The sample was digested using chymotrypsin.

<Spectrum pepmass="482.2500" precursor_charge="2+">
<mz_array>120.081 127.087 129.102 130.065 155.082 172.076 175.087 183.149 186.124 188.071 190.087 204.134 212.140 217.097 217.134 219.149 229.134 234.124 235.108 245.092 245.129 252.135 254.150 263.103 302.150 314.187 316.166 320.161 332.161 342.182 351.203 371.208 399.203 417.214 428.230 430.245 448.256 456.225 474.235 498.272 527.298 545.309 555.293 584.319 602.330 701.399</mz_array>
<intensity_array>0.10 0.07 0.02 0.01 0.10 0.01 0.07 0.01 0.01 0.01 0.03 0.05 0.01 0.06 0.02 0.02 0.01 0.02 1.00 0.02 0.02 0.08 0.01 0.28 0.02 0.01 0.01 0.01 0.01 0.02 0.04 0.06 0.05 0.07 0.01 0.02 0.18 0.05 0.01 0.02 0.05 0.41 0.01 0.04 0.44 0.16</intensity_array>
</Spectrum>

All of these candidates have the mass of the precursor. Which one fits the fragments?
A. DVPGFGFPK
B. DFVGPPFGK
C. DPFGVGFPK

B

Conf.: confident, 99%
Labelled peaks: 120.081: imm(F); 127.087: internal-GP-CO; 129.102: y1-H2O; 155.082: internal-GP; 186.124: y2-H2O; 204.134: y2; 217.134: internal-PF-CO; 235.108: a2; 245.092: b2-H2O; 245.129: internal-PF; 252.135: internal-GPP; 254.150: internal-VGP; 263.103: b2; 302.150: internal-PFG; 342.182: internal-PPF; 351.203: y3; 399.203: internal-GPPF; 430.245: y4-H2O; 448.256: y4; 545.309: y5; 602.330: y6; 701.399: y7